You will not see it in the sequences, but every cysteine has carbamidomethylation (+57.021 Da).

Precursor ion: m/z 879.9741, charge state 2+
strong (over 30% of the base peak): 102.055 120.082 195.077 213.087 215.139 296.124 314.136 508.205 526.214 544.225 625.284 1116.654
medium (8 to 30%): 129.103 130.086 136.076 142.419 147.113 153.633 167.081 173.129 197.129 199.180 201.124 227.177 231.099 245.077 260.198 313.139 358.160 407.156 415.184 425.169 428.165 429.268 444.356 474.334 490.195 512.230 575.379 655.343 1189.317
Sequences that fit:
#1 (-17.03)-QTTETVADEILTTILK 99%
Formula: C77H131N17O29 | Monoisotopic mass: 1757.9299 Da | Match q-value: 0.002 | Residues whose order the peaks leave open: Q1-T2, E4-T5, A7-L11, T13-I14
Annotated peaks: 314.136 is b3; 526.214 is b5-H2O; 102.055 is imm(E); 213.087 is b2; 296.124 is b3-H2O; 1116.654 is y10; 215.139 is internal-LT; 195.077 is b2-H2O; 625.284 is b6-H2O; 544.225 is b5; 147.113 is y1; 201.124 is internal-TV; 129.103 is y1-H2O; 575.379 is y5; 474.334 is y4; 425.169 is b4-H2O; 231.099 is internal-TE; 199.180 is internal-IL-CO; 260.198 is y2; 245.077 is internal-DE; 197.129 is internal-LT-H2O; 130.086 is y1-NH3; 415.184 is internal-VADE; 358.160 is internal-DEI; 227.177 is internal-IL; 173.129 is internal-TV-CO

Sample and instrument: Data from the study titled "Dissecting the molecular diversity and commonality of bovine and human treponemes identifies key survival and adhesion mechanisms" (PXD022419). Experimental condition: material: cell pellet. Enzymatic digestion was performed using trypsin. Spectra were acquired on Q Exactive.